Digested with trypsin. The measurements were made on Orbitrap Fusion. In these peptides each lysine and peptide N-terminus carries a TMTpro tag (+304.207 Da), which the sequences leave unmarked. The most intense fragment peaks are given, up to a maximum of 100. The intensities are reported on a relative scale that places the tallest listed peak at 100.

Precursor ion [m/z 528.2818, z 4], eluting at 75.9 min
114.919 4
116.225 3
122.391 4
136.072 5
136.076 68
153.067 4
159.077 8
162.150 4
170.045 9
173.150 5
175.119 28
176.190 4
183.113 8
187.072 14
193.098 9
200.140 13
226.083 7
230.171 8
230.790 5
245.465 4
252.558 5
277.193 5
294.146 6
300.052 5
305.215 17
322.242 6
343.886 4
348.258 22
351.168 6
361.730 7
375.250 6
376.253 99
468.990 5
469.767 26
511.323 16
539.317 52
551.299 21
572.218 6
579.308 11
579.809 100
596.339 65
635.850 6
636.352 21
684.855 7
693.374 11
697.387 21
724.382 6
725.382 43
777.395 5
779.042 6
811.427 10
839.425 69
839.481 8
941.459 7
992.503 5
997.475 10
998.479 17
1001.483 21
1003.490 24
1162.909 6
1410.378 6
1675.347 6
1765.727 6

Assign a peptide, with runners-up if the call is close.
AYGENIGYSEKDR - firm, 99%

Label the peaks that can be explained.
175.119 → y1+
361.730 → y3++
469.767 → y5++
551.299 → y6++
579.809 → y7++
636.352 → y8++
693.374 → y9++
376.253 → b1+
539.317 → b2+
596.339 → b3+
725.382 → b4+
839.425 → b5+
684.855 → y9-NH3++
777.395 → y11-H2O++
992.503 → b7-NH3+
348.258 → a1+
511.323 → a2+
697.387 → a4+
811.427 → a5+
159.077 → internal GE-CO
187.072 → internal GE
136.076 → Imm-Y
305.215 → whole tag

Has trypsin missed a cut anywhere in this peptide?
No cut occurred after K11, so the count is 1.

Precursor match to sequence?
By calculation the m/z is 528.2820, which means an error of -0.3 ppm.

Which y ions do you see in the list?
y1, y3, y5, y6, y7, y8 and y9.

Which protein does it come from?
Sodium/potassium-transporting ATPase subunit beta-1 (Atp1b1, P14094), residues 279 to 291.